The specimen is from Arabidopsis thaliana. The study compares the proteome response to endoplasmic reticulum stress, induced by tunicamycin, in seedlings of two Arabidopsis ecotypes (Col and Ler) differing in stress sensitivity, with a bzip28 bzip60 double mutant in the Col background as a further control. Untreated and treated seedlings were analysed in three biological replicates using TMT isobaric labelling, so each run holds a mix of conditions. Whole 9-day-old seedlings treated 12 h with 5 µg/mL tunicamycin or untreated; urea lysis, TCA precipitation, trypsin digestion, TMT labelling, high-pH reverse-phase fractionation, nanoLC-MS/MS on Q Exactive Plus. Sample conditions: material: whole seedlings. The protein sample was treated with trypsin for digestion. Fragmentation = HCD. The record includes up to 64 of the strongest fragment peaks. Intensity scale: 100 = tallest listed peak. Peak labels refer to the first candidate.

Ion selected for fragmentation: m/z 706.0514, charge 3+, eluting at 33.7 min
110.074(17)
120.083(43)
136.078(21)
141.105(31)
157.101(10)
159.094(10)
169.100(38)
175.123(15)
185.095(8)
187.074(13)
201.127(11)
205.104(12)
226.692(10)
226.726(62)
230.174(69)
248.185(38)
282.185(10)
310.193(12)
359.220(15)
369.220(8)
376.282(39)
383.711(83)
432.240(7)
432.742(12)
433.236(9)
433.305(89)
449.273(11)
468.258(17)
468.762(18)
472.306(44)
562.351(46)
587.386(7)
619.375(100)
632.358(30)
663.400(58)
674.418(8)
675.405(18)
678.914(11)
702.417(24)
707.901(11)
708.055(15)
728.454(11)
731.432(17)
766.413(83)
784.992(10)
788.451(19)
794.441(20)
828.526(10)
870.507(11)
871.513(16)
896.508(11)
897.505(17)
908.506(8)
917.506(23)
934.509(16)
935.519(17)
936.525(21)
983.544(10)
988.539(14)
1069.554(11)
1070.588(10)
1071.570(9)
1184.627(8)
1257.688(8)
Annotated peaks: y1 at 376.282; y2 at 433.305; y3 at 562.351; y4 at 663.400; y5 at 794.441; y8 at 1069.554; b1 at 359.220; b2 at 472.306; b3 at 619.375; b4 at 766.413; b6 at 934.509; b4-CH4SO at 702.417; b6-CH4SO at 870.507; int. PAL at 282.185; int. PALS at 369.220; imm F at 120.083; whole tag at 230.174; b6 iso1 at 935.519
Proposed sequence: (+229.16)-EIFM(+15.99)PALSSTMTEGK(+229.16)
Confidence in the match: 0.99
Modified residues: a TMT 6/10/11-plex tag on the N-terminus, oxidation on M4 and a TMT 6/10/11-plex tag on K15; Precursor mass error: +15.4 ppm; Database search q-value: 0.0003; Order not shown by the fragments: P5-A6, S8-T10